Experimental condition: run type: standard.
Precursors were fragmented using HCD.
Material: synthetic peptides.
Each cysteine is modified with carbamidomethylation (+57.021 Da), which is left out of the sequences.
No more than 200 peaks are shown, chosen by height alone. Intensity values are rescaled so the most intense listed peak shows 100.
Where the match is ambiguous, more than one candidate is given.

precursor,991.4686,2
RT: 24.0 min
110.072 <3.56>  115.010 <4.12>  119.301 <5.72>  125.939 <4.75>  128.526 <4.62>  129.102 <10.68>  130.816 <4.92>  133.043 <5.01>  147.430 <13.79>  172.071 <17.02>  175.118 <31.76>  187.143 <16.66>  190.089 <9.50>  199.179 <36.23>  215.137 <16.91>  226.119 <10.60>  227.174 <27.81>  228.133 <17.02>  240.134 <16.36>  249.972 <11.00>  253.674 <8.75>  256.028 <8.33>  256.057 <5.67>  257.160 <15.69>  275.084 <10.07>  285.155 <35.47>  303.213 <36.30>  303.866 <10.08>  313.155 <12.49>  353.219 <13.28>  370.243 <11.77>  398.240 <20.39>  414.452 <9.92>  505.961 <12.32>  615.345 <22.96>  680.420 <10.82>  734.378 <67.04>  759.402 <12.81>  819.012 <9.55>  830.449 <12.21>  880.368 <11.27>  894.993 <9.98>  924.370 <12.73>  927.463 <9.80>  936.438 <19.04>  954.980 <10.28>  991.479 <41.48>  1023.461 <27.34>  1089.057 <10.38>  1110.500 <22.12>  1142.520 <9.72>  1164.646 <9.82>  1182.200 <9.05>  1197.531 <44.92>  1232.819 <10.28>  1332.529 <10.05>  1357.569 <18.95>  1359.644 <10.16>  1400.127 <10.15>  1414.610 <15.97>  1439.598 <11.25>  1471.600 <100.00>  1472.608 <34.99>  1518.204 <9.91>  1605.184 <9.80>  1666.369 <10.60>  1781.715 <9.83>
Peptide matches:
1) LLNGIGGCSSSSDSGSAEKR (99%)
Monoisotopic mass: 1980.9171 Da
Precursor error: +2.8 ppm
Share of listed intensity explained: 51%
Bond coverage: 11 of 19
Measured neutral mass: 1980.923 Da
Residues whose order the peaks leave open: N3-G4, S12-D13, S14-E18
Labelled peaks: 175.118 y1+, 303.213 y2+, 734.378 y7+, 936.438 y9+, 1023.461 y10+, 1110.500 y11+, 1197.531 y12+, 1357.569 y13+, 1471.600 y15+, 227.174 b2+, 398.240 b4+, 199.179 a2+, 370.243 a4+, 172.071 int. NG, 228.133 int. LN, 285.155 int. LNG, 133.043 immonium C(cam), 1472.608 y15+ isotope